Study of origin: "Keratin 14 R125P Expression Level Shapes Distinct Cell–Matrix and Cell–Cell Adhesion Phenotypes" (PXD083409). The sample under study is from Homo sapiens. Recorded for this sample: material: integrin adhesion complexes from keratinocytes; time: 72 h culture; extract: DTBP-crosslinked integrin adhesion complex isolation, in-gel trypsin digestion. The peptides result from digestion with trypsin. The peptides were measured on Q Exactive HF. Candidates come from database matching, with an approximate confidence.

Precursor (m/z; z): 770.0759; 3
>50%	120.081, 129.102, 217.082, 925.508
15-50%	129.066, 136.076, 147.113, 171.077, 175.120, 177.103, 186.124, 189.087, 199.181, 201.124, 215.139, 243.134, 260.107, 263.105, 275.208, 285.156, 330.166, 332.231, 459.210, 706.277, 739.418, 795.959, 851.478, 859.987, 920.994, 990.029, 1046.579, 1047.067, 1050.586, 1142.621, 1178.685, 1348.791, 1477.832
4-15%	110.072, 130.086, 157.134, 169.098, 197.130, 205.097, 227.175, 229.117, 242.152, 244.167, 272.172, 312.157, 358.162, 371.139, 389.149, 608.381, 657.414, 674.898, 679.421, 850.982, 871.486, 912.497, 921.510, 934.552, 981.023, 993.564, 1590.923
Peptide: TDLEMQIEGLKEELAYLK[Carbamidomethyl]K
Assignment confidence: 70%
Precursor neutral mass: 2307.206 Da
What each peak is: y1 = 147.113, y2 = 332.231, y4 = 608.381, y5 = 679.421, y8 = 1050.586, y9 = 1178.685, y11 = 1348.791, y11++ = 674.898, y12 = 1477.832, y12++ = 739.418, y13 = 1590.923, y13++ = 795.959, y14++ = 859.987, y15++ = 925.508, y16++ = 990.029, y17++ = 1046.579, b2 = 217.082, b3 = 330.166, b4 = 459.210, y1-H2O = 129.102, y1-NH3 = 130.086, y14-H2O++ = 850.982, y14-NH3++ = 851.478, y16-H2O++ = 981.023, b3-H2O = 312.157, a2 = 189.087, int DL-CO = 201.124, int LE-CO = 215.139, int DL = 229.117, int QI = 242.152, int LE = 243.134, int MQ = 260.107, int DLE = 358.162, int EMQ-H2O = 371.139, int EMQ = 389.149, Imm-Y = 136.076